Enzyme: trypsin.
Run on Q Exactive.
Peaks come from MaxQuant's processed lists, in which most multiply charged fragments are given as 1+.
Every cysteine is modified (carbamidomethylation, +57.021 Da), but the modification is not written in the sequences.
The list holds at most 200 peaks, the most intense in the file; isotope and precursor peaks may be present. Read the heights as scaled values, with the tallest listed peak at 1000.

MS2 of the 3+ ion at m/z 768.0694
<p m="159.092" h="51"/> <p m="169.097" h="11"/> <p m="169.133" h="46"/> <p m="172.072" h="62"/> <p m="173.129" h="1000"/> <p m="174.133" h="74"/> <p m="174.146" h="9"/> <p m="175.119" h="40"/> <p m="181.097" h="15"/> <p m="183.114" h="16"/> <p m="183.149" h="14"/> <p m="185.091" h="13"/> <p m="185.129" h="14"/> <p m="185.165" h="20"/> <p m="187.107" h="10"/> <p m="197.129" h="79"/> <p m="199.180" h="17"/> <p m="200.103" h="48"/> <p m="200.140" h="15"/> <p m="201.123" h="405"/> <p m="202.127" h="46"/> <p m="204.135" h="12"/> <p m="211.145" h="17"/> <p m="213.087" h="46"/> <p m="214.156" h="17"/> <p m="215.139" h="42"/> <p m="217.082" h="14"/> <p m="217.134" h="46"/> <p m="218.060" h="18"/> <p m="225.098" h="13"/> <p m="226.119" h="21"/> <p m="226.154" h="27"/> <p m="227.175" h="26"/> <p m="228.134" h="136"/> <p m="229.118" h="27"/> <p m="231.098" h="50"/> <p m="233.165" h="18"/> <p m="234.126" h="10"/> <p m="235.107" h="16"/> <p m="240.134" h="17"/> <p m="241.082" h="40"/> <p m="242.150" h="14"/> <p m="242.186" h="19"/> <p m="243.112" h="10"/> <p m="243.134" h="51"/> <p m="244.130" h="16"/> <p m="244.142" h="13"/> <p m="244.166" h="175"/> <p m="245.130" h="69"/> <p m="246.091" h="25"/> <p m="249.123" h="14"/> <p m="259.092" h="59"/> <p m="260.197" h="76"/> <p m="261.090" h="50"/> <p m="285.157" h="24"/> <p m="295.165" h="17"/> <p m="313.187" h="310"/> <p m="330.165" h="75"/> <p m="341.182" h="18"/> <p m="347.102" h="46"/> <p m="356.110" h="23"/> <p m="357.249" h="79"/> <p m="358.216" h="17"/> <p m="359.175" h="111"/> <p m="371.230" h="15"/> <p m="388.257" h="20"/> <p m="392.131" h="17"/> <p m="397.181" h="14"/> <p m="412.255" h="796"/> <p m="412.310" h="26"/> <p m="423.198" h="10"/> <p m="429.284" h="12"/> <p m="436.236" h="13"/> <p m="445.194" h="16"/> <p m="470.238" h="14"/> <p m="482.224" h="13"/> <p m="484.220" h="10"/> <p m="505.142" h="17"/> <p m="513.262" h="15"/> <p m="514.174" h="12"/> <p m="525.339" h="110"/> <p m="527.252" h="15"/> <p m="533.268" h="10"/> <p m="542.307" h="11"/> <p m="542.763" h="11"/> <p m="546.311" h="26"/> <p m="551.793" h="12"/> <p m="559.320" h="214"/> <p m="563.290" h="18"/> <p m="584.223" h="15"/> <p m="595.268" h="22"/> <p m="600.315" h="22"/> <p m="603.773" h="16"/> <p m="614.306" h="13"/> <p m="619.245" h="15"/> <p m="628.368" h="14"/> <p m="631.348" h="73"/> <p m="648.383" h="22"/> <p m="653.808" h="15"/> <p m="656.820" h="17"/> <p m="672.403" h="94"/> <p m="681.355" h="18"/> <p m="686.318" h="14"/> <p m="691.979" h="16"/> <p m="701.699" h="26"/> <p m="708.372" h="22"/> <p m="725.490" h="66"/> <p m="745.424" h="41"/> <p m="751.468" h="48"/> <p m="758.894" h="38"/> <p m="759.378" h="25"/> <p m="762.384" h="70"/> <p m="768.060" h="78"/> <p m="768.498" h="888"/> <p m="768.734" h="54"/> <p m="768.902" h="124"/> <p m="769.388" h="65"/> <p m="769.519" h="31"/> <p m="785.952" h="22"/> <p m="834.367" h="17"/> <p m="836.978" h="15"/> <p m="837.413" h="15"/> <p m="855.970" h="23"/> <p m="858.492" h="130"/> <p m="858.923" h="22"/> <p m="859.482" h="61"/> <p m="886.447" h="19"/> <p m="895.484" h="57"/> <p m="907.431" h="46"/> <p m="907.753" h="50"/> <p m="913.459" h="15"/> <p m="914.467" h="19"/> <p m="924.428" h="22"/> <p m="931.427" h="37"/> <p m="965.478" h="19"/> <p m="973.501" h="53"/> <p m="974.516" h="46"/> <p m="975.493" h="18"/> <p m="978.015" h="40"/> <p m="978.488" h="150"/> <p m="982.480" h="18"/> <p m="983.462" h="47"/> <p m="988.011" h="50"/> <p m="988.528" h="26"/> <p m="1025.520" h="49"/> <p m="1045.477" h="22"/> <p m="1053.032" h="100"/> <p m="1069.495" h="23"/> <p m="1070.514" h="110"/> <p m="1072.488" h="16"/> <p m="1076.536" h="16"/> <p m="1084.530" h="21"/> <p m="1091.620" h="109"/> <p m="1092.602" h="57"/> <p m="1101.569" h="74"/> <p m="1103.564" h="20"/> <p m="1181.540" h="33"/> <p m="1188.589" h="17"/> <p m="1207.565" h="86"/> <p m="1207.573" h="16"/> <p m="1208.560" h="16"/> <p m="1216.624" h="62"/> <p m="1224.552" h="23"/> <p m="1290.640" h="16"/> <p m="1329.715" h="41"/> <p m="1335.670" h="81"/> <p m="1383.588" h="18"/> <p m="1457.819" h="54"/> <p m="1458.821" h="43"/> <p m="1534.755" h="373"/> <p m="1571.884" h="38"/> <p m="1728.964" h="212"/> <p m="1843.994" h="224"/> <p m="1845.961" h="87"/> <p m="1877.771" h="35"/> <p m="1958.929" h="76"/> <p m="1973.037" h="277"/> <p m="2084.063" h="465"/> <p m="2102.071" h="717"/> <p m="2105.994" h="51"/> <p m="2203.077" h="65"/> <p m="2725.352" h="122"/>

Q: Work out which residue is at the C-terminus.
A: Lysine, symbol K.

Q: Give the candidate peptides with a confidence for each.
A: SLEEDGTIKLDKDWLGNQLK (confidence 0.99)

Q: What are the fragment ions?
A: 260.197 (y2); 388.257 (y3); 559.320 (y5); 672.403 (y6); 858.492 (y7); 1216.624 (y10); 1457.819 (y12); 785.952 (y13++); 1728.964 (y15); 1843.994 (y16); 1973.037 (y17); 2102.071 (y18); 201.123 (b2); 330.165 (b3); 973.501 (b9); 1329.715 (b12); 242.186 (y2-H2O); 371.230 (y3-NH3); 542.307 (y9-H2O++); 600.315 (y10-NH3++); 855.970 (y15-H2O++); 978.015 (y17-H2O++); 978.488 (y17-NH3++); 2084.063 (y18-H2O); 183.114 (b2-H2O); 173.129 (a2); 762.384 (precursor-NH3+++); 172.072 (int. GN); 197.129 (int. TI-H2O); 214.156 (int. QL-CO); 215.139 (int. TI); 229.118 (int. LD); 231.098 (int. EE-CO); 241.082 (int. EE-H2O); 242.150 (int. QL); 243.134 (int. LE); 244.130 (int. DK); 259.092 (int. EE); 285.157 (int. LGN); 159.092 (imm. W); 174.133 (a2 isotope); 202.127 (b2 isotope); 1458.821 (y12 isotope)

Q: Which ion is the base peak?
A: Peak at m/z 173.129, assigned a2: the first 2 residues (SL), charge 1+, minus CO.